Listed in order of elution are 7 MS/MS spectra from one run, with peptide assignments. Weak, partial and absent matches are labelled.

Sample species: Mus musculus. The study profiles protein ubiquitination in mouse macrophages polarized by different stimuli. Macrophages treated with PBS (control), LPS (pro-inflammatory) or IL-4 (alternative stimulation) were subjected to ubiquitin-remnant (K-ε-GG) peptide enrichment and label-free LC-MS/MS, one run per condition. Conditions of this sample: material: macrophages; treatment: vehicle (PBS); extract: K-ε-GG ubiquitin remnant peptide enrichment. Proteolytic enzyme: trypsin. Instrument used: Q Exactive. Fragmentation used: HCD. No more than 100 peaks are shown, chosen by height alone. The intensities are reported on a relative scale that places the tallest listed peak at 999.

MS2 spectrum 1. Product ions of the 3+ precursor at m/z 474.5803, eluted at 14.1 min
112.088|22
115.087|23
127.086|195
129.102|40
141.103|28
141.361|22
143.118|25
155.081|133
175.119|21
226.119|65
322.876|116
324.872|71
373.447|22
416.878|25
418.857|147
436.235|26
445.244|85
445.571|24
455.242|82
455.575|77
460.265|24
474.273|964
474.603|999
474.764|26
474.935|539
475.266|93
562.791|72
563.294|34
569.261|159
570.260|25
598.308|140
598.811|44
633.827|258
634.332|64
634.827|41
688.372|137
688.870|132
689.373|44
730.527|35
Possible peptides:
- GPAAGK[GG]QKPHC[Carbamidomethyl]R selected as M+1: 45%
- GPAAGKQK[GG]PHC[Carbamidomethyl]R selected as M+1: 45%
These differ only in where the modification sits.
Precursor neutral mass: 1420.719 Da (M+1 peak)
Peaks accounted for, taking the likeliest candidate: 633.827 [y10 2+] | 127.086 [a2] | 569.261 [y4] | 598.308 [y9 2+] | 155.081 [b2] | 455.242 [y11 3+] | 455.575 [y11 3+ iso1] | 562.791 [y8 2+] | 226.119 [b3] | 634.332 [y10 2+ iso1] | 598.811 [y9 2+ iso1] | 563.294 [y8 2+ iso1] | 570.260 [y4 iso1] | 112.088 [R-NH3 immonium] | 175.119 [y1]

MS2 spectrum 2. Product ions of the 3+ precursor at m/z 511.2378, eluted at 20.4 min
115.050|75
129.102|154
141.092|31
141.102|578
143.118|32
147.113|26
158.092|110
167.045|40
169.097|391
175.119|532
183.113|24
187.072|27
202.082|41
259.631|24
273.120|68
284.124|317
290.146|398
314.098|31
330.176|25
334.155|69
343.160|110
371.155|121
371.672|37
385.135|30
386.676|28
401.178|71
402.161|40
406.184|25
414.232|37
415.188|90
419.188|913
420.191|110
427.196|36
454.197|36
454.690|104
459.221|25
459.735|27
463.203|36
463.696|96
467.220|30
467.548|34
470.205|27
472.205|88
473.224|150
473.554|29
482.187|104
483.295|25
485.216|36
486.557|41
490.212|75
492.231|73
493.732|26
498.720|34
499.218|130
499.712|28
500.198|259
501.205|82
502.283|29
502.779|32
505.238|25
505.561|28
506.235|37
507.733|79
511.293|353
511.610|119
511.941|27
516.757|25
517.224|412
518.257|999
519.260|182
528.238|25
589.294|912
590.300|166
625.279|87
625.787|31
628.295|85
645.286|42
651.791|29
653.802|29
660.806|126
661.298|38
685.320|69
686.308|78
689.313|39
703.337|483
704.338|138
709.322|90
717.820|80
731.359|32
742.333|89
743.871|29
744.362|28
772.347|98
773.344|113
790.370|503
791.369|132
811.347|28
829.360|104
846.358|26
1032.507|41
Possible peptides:
- PADSEK[GG]SNAVEDR: 99%
Modifications: a diglycine remnant of ubiquitin on K6; Explained intensity: 73%; Cleavages seen: 12 of 12; Precursor neutral mass: 1530.692 Da
Peaks accounted for: 518.257 [y4] | 419.188 [y3] | 589.294 [y5] | 141.102 [a2] | 175.119 [y1] | 790.370 [y7] | 703.337 [y6] | 290.146 [y2] | 169.097 [b2] | 284.124 [b3] | 500.198 [b5] | 519.260 [y4 iso1] | 590.300 [y5 iso1] | 704.338 [y6 iso1] | 791.369 [y7 iso1] | 499.218 [b9-NH3 2+] | 371.155 [b4] | 773.344 [y7-NH3] | 343.160 [a4] | 420.191 [y3 iso1] | 158.092 [y1-NH3] | 482.187 [b5-H2O] | 463.696 [b8-NH3 2+] | 415.188 [b7 2+] | 742.333 [b6] | 472.205 [b8 2+] | 501.205 [b5 iso1] | 717.820 [y12 2+] | 507.733 [b9 2+] | 686.308 [y6-NH3] | 401.178 [y3-H2O] | 685.320 [y6-H2O] | 273.120 [y2-NH3] | 1032.507 [y8] | 202.082 [SN internal] | 402.161 [y3-NH3] | 371.672 [b6 2+] | 463.203 [b8-H2O 2+] | 498.720 [b9-H2O 2+] | 505.561 [precursor-NH3 3+] | 187.072 [AD internal] | 330.176 [K[GG]S internal] | 459.221 [SEK[GG] internal] | 516.757 [y8 2+] | 505.238 [precursor-H2O 3+] | 406.184 [b7-H2O 2+] | 259.631 [y4 2+]

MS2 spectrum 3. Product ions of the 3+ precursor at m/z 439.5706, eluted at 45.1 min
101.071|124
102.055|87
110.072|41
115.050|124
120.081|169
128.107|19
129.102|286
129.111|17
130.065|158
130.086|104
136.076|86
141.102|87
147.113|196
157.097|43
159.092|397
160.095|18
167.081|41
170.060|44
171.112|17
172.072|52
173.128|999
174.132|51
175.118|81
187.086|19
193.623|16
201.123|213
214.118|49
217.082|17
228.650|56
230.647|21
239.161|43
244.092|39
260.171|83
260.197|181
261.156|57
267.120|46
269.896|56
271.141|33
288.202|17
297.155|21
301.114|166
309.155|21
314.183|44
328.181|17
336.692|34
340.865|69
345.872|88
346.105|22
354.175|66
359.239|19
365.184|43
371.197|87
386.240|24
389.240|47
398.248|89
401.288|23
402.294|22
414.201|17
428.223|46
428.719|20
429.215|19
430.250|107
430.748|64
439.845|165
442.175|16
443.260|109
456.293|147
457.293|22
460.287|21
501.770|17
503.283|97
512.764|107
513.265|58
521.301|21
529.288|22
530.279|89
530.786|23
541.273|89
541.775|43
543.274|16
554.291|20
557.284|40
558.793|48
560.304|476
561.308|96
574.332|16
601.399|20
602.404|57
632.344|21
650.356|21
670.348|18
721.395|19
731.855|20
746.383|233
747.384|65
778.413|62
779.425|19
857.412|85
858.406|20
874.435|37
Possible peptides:
- SLK[GG]QWGNELK: 99%
Modifications: a diglycine remnant of ubiquitin on K3; Explained intensity: 56%; Cleavages seen: 8 of 9; Precursor neutral mass: 1315.690 Da; Termini: one end was not made by the enzyme
Peaks accounted for: 173.128 [a2] | 560.304 [y5] | 159.092 [W immonium] | 129.102 [y1-H2O] | 746.383 [y6] | 201.123 [b2] | 147.113 [y1] | 260.197 [y2] | 301.114 [GNE internal] | 101.071 [Q immonium] | 443.260 [b3] | 130.086 [y1-NH3] | 503.283 [y4] | 561.308 [y5 iso1] | 102.055 [E immonium] | 857.412 [y7-NH3] | 747.384 [y6 iso1] | 172.072 [GN internal] | 174.132 [a2 iso1] | 558.793 [y8 2+] | 389.240 [y3] | 365.184 [y6-NH3 2+] | 557.284 [K[GG]QW internal] | 244.092 [NE internal] | 874.435 [y7] | 428.719 [y7-H2O 2+] | 554.291 [b4-NH3] | 429.215 [y7-NH3 2+] | 160.095 [W immonium iso1] | 414.201 [GNEL internal] | 543.274 [y5-NH3]

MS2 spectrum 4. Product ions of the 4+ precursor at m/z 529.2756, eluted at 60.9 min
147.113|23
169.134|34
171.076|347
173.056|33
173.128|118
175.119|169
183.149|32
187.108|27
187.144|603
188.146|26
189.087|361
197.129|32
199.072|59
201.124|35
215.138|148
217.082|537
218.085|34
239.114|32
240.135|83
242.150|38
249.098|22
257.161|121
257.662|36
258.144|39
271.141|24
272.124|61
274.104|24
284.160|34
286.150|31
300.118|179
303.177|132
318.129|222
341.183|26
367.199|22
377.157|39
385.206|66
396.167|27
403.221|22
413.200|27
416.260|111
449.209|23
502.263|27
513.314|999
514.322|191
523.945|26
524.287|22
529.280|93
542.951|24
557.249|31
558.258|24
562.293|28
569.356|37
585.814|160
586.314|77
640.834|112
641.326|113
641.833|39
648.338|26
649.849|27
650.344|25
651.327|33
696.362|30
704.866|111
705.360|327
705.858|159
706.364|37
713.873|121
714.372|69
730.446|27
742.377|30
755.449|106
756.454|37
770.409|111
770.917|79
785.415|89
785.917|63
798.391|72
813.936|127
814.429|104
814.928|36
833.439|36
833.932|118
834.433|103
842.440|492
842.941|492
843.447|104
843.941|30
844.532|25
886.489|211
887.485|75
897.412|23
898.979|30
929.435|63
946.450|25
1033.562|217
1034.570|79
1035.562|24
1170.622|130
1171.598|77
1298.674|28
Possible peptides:
- TDTLGSIQQHFMK[GG]PLQR: 99%
Modifications: a diglycine remnant of ubiquitin on K13; Explained intensity: 80%; Cleavages seen: 15 of 16; Precursor neutral mass: 2113.073 Da; Termini: one end was not made by the enzyme
Peaks accounted for: 513.314 [y4] | 187.144 [TL-CO internal] | 217.082 [b2] | 842.941 [y13 2+ iso1] | 842.440 [y13 2+] | 189.087 [a2] | 705.360 [y10-NH3 2+] | 318.129 [b3] | 1033.562 [y7] | 886.489 [y6] | 514.322 [y4 iso1] | 300.118 [b3-H2O] | 175.119 [y1] | 585.814 [y8 2+] | 705.858 [y10-NH3 2+ iso1] | 215.138 [TL internal] | 303.177 [y2] | 1170.622 [y8] | 813.936 [y12 2+] | 257.161 [y4 2+] | 713.873 [y10 2+] | 833.932 [y13-NH3 2+] | 173.128 [SI-CO internal] | 641.326 [y9-NH3 2+] | 416.260 [y3] | 770.409 [y11 2+] | 755.449 [y5] | 843.447 [y13 2+ iso2] | 834.433 [y13-NH3 2+ iso1] | 240.135 [LGS-H2O internal] | 770.917 [y11 2+ iso1] | 1034.570 [y7 iso1] | 586.314 [y8 2+ iso1] | 887.485 [y6 iso1] | 798.391 [b8-H2O] | 714.372 [y10 2+ iso1] | 199.072 [b2-H2O] | 641.833 [y9-NH3 2+ iso1] | 258.144 [LGS internal] | 242.150 [IQ internal] | 706.364 [y10-NH3 2+ iso2] | 756.454 [y5 iso1] | 833.439 [y13-H2O 2+] | 257.662 [y4 2+ iso1] | 201.124 [SI internal] | 218.085 [b2 iso1] | 197.129 [TL-H2O internal] | 557.249 [b6-H2O] | 286.150 [y2-NH3] | 898.979 [y14 2+] | 843.941 [y13 2+ iso3] | 1298.674 [y9] | 413.200 [b4-H2O] | 649.849 [y9 2+] | 188.146 [TL-CO internal iso1] | 542.951 [y12 3+]

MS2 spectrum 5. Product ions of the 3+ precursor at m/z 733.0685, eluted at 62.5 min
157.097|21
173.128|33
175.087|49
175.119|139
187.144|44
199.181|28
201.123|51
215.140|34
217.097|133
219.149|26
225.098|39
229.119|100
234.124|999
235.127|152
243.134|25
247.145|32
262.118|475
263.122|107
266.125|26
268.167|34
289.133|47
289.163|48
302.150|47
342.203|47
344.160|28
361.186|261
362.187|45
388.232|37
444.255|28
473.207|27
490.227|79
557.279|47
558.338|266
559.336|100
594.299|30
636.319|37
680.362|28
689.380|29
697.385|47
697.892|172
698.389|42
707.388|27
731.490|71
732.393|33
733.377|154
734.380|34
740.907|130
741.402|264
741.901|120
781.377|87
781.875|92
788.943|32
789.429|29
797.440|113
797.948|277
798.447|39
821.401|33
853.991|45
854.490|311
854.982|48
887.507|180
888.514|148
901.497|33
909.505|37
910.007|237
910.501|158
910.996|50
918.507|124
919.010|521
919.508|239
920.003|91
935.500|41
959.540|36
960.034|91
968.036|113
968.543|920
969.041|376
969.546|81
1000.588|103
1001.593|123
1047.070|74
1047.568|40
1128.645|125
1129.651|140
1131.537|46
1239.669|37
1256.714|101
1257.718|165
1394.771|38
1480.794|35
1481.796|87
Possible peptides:
- NFVELISHQQLSK[GG]GLVNR selected as M+1: 99%
Modifications: a diglycine remnant of ubiquitin on K13; Explained intensity: 86%; Cleavages seen: 14 of 17; Precursor neutral mass: 2196.184 Da (M+1 peak)
Peaks accounted for: 234.124 [a2] | 968.543 [y16 2+ iso1] | 919.010 [y15 2+ iso1] | 262.118 [b2] | 969.041 [y16 2+ iso2] | 854.490 [y14 2+ iso1] | 797.948 [y13 2+ iso1] | 558.338 [y5] | 741.402 [y12 2+ iso1] | 361.186 [b3] | 919.508 [y15 2+ iso2] | 910.007 [y15-NH3 2+] | 887.507 [y7] | 697.892 [y11 2+ iso1] | 1257.718 [y10 iso1] | 910.501 [y15-NH3 2+ iso1] | 235.127 [a2 iso1] | 888.514 [y7 iso1] | 1129.651 [y9 iso1] | 175.119 [y1] | 740.907 [y12 2+] | 1128.645 [y9] | 918.507 [y15 2+] | 1001.593 [y8 iso1] | 741.901 [y12 2+ iso2] | 797.440 [y13 2+] | 968.036 [y16 2+] | 263.122 [b2 iso1] | 1000.588 [y8] | 1256.714 [y10] | 229.119 [VE internal] | 559.336 [y5 iso1] | 960.034 [y16-NH3 2+ iso1] | 920.003 [y15 2+ iso3] | 1481.796 [y12 iso1] | 969.546 [y16 2+ iso3] | 490.227 [b4] | 201.123 [IS internal] | 910.996 [y15-NH3 2+ iso2] | 289.163 [y2] | 697.385 [y11 2+] | 342.203 [VEL internal] | 853.991 [y14 2+] | 362.187 [b3 iso1] | 698.389 [y11 2+ iso2] | 798.447 [y13 2+ iso2] | 225.098 [SH internal] | 388.232 [y3] | 909.505 [y15-H2O 2+] | 1239.669 [y10-NH3] | 959.540 [y16-NH3 2+] | 1480.794 [y12] | 215.140 [EL-CO internal] | 173.128 [IS-CO internal] | 788.943 [y13-NH3 2+] | 247.145 [FV internal] | 444.255 [y7 2+] | 344.160 [b3-NH3] | 473.207 [b4-NH3] | 266.125 [HQ internal] | 219.149 [FV-CO internal] | 243.134 [EL internal]

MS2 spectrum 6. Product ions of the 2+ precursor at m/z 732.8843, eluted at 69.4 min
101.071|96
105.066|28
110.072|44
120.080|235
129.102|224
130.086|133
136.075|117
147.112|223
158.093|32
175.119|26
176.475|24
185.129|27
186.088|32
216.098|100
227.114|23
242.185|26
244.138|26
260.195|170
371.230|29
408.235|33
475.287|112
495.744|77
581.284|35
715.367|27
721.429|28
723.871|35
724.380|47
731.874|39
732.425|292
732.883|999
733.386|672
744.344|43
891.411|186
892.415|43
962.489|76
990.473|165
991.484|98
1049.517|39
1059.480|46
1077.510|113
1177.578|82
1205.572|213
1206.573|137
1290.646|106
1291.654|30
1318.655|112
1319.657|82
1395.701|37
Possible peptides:
- SRFW[Trp->Kynurenin]YFVSQLK: 85%
Modifications: oxidation to kynurenine on W4; Explained intensity: 85%; Cleavages seen: 8 of 10; Precursor neutral mass: 1463.754 Da
Peaks accounted for: 732.883 [precursor 2+] | 733.386 [precursor 2+ iso1] | 120.080 [F immonium] | 129.102 [y1-H2O] | 147.112 [y1] | 1205.572 [b9] | 891.411 [b6] | 260.195 [y2] | 990.473 [b7] | 1206.573 [b9 iso1] | 130.086 [y1-NH3] | 136.075 [Y immonium] | 1077.510 [b8] | 475.287 [y4] | 1318.655 [b10] | 216.098 [SQ internal] | 991.484 [b7 iso1] | 101.071 [Q immonium] | 1319.657 [b10 iso1] | 1177.578 [a9] | 495.744 [b7 2+] | 962.489 [a7] | 892.415 [b6 iso1] | 744.344 [b5] | 1049.517 [a8] | 581.284 [b4] | 723.871 [precursor-H2O 2+] | 371.230 [y3-NH3] | 721.429 [y6] | 242.185 [y2-H2O] | 244.138 [b2] | 227.114 [b2-NH3]

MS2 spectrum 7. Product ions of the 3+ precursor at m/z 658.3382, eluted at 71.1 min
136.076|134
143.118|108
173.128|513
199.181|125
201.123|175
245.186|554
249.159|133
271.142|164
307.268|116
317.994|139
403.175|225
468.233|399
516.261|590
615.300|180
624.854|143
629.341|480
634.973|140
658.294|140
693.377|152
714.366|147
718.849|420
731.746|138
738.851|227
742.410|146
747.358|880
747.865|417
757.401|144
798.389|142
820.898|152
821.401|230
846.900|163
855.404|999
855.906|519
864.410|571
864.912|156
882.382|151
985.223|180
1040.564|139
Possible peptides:
- C[Carbamidomethyl]K[GG]LIQAIDHNEGFSLI selected as M+1: 99%
Modifications: carbamidomethylation on C1 and a diglycine remnant of ubiquitin on K2; Explained intensity: 69%; Cleavages seen: 8 of 15; Precursor neutral mass: 1971.993 Da (M+1 peak)
Peaks accounted for: 855.404 [b14-H2O 2+] | 747.358 [b12 2+] | 516.261 [b3] | 864.410 [b14 2+] | 245.186 [y2] | 855.906 [b14-H2O 2+ iso1] | 173.128 [SL-CO internal] | 629.341 [b4] | 718.849 [b11 2+] | 747.865 [b12 2+ iso1] | 821.401 [b13 2+ iso1] | 738.851 [b12-NH3 2+] | 403.175 [b2] | 201.123 [SL internal] | 864.912 [b14 2+ iso1] | 820.898 [b13 2+] | 757.401 [b5]